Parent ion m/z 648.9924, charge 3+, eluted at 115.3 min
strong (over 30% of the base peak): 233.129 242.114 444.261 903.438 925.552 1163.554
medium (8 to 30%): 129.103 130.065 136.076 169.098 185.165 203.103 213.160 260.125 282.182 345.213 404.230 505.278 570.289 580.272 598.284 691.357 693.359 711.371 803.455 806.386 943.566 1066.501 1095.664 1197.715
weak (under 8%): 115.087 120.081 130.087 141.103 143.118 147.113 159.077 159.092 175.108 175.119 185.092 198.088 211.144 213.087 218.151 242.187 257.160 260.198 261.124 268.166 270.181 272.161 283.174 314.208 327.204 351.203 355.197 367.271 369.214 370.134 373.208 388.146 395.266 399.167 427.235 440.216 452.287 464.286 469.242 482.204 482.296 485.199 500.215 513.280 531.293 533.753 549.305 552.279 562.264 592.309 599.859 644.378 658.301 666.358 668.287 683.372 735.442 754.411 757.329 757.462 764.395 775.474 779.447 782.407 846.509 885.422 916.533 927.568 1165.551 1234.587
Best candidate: TGN(+0.98)GGPLLAPYPDWTWAK (highly likely, 85%)
PTMs: deamidation on N3 | Elemental formula: C92H129N21O26 | Calculated mass: 1943.9418 Da | Mass error: +7.0 ppm | Intensity explained: 46% | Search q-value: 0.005 | Protein match: Major royal jelly protein 8 (Mrjp8, A0A8U1C100) | Organism: Apis mellifera | Measured neutral mass: 1943.955 Da
Peaks accounted for:
147.11 y1
218.15 y2
404.23 y3
505.28 y4
691.36 y5
806.39 y6
903.44 y7
1066.50 y8
533.75 y8^2
1163.55 y9
1234.59 y10
159.08 b2
388.15 b5
485.20 b6
598.28 b7
711.37 b8
782.41 b9
129.10 y1-H2O
130.09 y1-NH3
885.42 y7-H2O
370.13 b5-H2O
580.27 b7-H2O
693.36 b8-H2O
764.40 b9-H2O
570.29 a7
683.37 a8
754.41 a9
268.17 internal-GPL
282.18 internal-LAP
395.27 internal-PLLA
399.17 internal-PDW
500.22 internal-PDWT
757.33 internal-PDWTWA
136.08 imm(Y)
159.09 imm(W)

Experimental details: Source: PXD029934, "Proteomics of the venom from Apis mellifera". The material is from Apis mellifera. Proteo-transcriptomic and comparative genomic study of the origin of bee venom genes across hymenopteran genomes. This dataset holds a single shotgun proteomics run of crude honeybee venom used to validate transcriptome-predicted venom proteins. Sample details: material: crude venom. Digestion was done with trypsin. Acquisition was done on Q Exactive HF-X.